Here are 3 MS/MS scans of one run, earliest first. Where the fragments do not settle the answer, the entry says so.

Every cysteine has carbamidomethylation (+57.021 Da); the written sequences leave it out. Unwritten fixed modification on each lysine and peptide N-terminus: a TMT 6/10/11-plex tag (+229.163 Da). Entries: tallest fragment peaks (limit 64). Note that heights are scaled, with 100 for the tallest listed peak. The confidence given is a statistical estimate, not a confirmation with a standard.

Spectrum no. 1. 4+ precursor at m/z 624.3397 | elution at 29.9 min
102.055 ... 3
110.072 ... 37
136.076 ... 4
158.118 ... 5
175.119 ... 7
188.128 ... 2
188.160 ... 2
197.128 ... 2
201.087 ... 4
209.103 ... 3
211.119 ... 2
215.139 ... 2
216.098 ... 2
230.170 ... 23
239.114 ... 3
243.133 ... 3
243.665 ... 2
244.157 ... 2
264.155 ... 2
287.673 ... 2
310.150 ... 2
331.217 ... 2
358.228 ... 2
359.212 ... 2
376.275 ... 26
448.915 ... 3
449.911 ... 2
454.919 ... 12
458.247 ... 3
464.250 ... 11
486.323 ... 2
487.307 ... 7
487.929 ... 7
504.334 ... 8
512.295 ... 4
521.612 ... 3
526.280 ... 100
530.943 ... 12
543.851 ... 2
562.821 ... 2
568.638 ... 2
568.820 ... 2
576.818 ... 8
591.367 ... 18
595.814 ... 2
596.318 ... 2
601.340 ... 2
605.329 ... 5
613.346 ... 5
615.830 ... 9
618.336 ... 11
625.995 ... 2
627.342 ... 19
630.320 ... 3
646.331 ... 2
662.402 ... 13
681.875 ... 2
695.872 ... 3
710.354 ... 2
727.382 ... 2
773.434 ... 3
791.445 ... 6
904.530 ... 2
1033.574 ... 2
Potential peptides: not identified

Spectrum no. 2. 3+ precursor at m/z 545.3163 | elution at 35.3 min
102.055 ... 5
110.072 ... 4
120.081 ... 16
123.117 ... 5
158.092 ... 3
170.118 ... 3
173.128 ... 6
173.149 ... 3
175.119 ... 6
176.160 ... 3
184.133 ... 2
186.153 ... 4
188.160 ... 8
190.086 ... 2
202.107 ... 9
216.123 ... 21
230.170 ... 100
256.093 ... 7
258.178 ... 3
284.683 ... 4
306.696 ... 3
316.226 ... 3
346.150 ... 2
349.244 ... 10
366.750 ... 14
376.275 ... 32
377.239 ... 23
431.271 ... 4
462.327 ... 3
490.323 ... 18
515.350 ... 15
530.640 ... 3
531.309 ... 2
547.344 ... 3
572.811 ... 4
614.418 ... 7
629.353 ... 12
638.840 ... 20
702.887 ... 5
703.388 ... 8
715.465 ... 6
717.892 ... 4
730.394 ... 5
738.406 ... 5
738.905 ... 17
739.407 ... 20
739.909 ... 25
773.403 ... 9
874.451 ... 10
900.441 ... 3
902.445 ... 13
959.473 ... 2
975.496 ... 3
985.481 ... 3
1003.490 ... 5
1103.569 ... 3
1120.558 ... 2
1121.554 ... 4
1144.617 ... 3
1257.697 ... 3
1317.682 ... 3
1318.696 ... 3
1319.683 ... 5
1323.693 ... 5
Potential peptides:
  FLGD[-18.0106]EETVRK: moderate
  FLGDE[-18.0106]ETVRK: very low
Too few site-determining ions to place the modification firmly.
Assigned peaks (top candidate): {"376.275": "y1", "316.226": "y3++", "366.750": "y4++", "431.271": "y5++", "1144.617": "y8", "572.811": "y8++", "1257.697": "y9", "629.353": "y9++", "377.239": "b1", "490.323": "b2", "547.344": "b3", "773.403": "b5", "902.445": "b6", "1003.490": "b7", "515.350": "y2-NH3", "258.178": "y2-NH3++", "614.418": "y3-NH3", "715.465": "y4-NH3", "985.481": "b7-H2O", "349.244": "a1", "462.327": "a2", "874.451": "a6", "975.496": "a7", "102.055": "imm E", "120.081": "imm F", "230.170": "tag ion"}

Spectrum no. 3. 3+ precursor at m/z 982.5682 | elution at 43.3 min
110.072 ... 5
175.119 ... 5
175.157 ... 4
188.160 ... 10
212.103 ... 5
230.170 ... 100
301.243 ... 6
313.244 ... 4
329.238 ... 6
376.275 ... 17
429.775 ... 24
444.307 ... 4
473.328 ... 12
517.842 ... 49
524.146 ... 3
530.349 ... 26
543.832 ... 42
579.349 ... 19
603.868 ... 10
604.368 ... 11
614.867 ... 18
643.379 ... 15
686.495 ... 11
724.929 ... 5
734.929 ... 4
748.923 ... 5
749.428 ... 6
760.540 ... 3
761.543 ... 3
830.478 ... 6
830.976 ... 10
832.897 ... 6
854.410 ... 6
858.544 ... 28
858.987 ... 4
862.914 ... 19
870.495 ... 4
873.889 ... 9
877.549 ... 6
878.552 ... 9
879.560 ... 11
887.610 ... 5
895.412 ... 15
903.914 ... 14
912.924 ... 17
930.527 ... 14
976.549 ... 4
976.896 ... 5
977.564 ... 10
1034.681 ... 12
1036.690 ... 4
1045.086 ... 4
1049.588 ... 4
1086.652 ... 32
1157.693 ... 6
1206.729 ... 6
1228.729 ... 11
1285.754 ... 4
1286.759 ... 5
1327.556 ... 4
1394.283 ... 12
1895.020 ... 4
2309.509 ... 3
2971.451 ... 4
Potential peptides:
  VKGDLDAAGPNLEGDFKGPK with an M+1 precursor: very high
Modifications: only the fixed ones
Molecular formula: C121[13C]16H222N28[15N]4O38
Protein: AHNAK nucleoprotein (Ahnak, E9Q616)
Order not shown by the fragments: G3-D4, L5-D6, P10-N11, L12-E13, G14-D15
Assigned peaks: {"376.275": "y1", "473.328": "y2", "530.349": "y3", "887.610": "y4", "444.307": "y4++", "1034.681": "y5", "517.842": "y5++", "1206.729": "y7", "603.868": "y7++", "724.929": "y9++", "830.478": "y11++", "858.987": "y12++", "329.238": "b1", "686.495": "b2", "858.544": "b4", "429.775": "b4++", "1086.652": "b6", "543.832": "b6++", "1157.693": "b7", "579.349": "b7++", "1228.729": "b8", "614.867": "b8++", "1285.754": "b9", "643.379": "b9++", "748.923": "b11++", "301.243": "a1", "212.103": "internal PN", "230.170": "tag ion", "604.368": "y7++ 13C", "749.428": "b11++ 13C", "830.976": "y11++ 13C", "1286.759": "b9 13C"}

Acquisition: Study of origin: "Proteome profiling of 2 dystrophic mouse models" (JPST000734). Derived from Mus musculus. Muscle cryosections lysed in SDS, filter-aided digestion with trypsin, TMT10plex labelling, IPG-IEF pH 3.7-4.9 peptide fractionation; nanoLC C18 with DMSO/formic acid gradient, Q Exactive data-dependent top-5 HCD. Sample conditions: strain: C57BL/6 background; material: tibialis anterior muscle; health: mixed: healthy and Duchenne muscular dystrophy models; multiplexed genotypes: wild type, mdx, mdx52 (3 mice each); fraction: IEF fraction 64. Digestion was done with trypsin. Instrument: Q Exactive (fragmentation by HCD).